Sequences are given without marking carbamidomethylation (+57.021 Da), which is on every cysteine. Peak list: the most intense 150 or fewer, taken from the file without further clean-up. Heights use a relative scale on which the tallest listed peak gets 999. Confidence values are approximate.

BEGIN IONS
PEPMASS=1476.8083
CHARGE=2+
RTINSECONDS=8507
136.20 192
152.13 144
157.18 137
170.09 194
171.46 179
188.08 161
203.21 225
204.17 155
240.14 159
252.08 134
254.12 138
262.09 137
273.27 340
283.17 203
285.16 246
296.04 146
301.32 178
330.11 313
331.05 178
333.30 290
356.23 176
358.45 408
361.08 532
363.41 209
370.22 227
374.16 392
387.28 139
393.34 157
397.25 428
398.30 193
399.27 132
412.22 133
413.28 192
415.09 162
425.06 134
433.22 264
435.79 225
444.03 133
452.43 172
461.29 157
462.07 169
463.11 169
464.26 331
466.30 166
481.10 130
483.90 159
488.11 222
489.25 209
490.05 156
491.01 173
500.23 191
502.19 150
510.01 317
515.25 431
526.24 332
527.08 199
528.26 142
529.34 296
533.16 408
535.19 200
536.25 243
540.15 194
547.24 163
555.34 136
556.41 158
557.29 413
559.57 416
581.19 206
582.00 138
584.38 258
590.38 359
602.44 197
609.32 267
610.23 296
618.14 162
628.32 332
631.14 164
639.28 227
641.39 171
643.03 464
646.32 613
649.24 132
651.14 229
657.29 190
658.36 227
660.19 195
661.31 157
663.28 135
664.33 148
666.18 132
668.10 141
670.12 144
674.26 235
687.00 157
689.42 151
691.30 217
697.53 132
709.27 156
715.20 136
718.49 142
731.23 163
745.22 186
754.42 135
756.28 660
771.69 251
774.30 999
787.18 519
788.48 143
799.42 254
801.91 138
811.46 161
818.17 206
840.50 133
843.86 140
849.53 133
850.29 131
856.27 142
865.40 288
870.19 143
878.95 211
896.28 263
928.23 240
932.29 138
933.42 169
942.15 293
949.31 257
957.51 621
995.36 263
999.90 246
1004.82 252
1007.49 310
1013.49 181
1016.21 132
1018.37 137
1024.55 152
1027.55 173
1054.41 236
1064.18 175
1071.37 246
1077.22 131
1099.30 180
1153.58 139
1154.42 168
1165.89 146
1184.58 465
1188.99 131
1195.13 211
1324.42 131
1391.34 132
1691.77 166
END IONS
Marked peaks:
374.16 → y3 +NLK
502.19 → y4 +Q
674.26 → y6 +DG
787.18 → y7 +L
957.51 → y9 +GL
1071.37 → y10 +N
1184.58 → y11 +L
433.22 → b4
547.24 → b6 +GG
646.32 → b7 +V
774.30 → b8 +Q
1013.49 → b11 +PAA
657.29 → y6-NH3
415.09 → b4-H2O
628.32 → b7-H2O
756.28 → b8-H2O
Interpretation: IATFGGVQPAALAELTEVLNGLLDGQNLK
Conf.: confident
Other possibilities: none in contention
Modified residues: none; Theoretical neutral mass: 2951.5968 Da; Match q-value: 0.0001; Precursor neutral mass: 2951.602 Da

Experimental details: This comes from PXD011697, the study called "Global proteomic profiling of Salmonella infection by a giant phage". Sample organism: Salmonella phage SPN3US. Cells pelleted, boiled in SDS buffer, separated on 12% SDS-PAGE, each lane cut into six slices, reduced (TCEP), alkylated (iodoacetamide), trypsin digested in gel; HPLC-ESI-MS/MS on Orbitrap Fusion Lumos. The sample: material: cells; medium: M9CA medium with glucose. Proteins were proteolysed with trypsin. Acquisition instrument: Orbitrap Fusion Lumos. Fragment masses are of low resolution, good to about 0.5 m/z.